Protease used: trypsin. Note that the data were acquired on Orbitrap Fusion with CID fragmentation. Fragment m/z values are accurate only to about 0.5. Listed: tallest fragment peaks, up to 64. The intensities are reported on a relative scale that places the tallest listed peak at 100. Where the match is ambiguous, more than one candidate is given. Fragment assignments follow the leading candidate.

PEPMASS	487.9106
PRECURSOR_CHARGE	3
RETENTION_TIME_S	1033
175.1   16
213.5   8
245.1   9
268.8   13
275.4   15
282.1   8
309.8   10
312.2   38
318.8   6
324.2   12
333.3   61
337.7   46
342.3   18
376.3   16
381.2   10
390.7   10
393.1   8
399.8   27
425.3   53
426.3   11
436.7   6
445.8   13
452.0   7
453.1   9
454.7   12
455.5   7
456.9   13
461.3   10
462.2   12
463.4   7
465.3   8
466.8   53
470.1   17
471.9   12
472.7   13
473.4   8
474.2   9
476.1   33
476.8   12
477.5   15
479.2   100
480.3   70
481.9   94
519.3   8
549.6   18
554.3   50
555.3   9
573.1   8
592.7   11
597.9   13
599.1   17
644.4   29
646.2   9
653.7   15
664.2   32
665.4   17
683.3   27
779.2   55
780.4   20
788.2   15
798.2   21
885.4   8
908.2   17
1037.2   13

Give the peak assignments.
175.1 (y1 +R) | 312.2 (y2 +H) | 425.3 (y3 +L) | 554.3 (y4 +E) | 683.3 (y5 +E) | 342.3 (y5²⁺) | 798.2 (y6 +D) | 399.8 (y6²⁺) | 885.4 (y7 +S) | 393.1 (b1 +(+229.16)-Y) | 664.2 (b4 +SPS) | 779.2 (b5 +D) | 908.2 (b6 +E) | 454.7 (b6²⁺) | 519.3 (b7²⁺ +E) | 644.4 (b9²⁺ +LH) | 462.2 (b2-H2O) | 646.2 (b4-H2O) | 381.2 (b5-H2O²⁺) | 445.8 (b6-H2O²⁺) | 452.0 (a2) | 390.7 (b5²⁺ or y6-H2O²⁺) | 481.9 (precursor-H2O³⁺) | 426.3 (y3+i) | 555.3 (y4+i) | 665.4 (b4+i) | 780.4 (b5+i)

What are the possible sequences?
* (+229.16)-YSPSDEELHR [very strong, 99%]

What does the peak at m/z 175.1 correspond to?
What appears at m/z 175.1 is y1, namely the last residue (R), charge 1+.

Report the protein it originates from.
Nuclear receptor subfamily 6 group A member 1 (NR6A1, Q15406), residues 351 to 360.